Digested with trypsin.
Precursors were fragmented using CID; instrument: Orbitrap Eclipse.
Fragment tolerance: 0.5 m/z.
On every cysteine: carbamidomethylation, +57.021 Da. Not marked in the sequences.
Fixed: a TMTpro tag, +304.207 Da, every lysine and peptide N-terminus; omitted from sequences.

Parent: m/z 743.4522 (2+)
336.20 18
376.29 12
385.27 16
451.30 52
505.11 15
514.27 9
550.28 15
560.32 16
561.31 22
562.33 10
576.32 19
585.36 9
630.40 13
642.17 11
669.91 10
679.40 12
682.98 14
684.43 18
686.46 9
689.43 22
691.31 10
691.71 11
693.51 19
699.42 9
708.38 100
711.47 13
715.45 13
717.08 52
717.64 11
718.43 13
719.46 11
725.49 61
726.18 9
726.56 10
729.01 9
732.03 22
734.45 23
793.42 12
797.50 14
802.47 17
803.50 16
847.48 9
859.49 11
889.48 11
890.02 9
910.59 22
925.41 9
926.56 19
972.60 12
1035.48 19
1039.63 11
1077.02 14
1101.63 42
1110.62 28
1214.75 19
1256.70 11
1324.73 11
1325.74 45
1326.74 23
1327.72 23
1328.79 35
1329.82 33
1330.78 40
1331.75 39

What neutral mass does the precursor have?
1484.890 Da, found by subtracting 1.00728 from the m/z and multiplying the difference by 2.

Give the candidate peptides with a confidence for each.
AAELLGIEIPR, very strong

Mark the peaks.
m/z 385.27: y3+
m/z 514.27: y4+
m/z 684.43: y6+
m/z 797.50: y7+
m/z 910.59: y8+
m/z 1039.63: y9+
m/z 1110.62: y10+
m/z 376.29: b1+
m/z 576.32: b3+
m/z 689.43: b4+
m/z 802.47: b5+
m/z 859.49: b6+
m/z 972.60: b7+
m/z 1101.63: b8+
m/z 1214.75: b9+
m/z 734.45: prec-H2O++

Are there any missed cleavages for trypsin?
None were missed.

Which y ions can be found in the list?
y3, y4, y6, y7, y8, y9 and y10.